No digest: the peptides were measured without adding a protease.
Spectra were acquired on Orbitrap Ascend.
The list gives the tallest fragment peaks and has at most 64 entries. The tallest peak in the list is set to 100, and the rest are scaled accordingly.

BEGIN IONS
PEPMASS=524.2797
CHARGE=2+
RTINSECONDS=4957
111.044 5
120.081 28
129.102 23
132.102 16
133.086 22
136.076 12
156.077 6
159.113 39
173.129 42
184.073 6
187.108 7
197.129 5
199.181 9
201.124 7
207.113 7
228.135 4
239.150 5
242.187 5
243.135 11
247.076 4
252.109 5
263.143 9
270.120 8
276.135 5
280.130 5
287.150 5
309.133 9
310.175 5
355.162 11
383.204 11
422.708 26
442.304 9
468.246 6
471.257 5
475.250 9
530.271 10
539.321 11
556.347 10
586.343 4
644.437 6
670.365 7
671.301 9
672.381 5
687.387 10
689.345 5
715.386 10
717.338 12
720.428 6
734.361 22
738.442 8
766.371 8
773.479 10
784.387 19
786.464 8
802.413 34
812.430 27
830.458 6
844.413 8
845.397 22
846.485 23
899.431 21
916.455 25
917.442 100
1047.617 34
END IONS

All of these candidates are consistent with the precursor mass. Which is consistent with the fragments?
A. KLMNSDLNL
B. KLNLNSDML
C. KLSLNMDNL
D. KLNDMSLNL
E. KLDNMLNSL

C, i.e. KLSLNMDNL.

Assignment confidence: 99%
Annotated peaks:
132.102	y1
228.135	y2-H2O
242.187	b2
442.304	b4
539.321	b5-NH3
556.347	b5
670.365	b6-NH3
687.387	b6
802.413	b7
899.431	b8-NH3
916.455	b8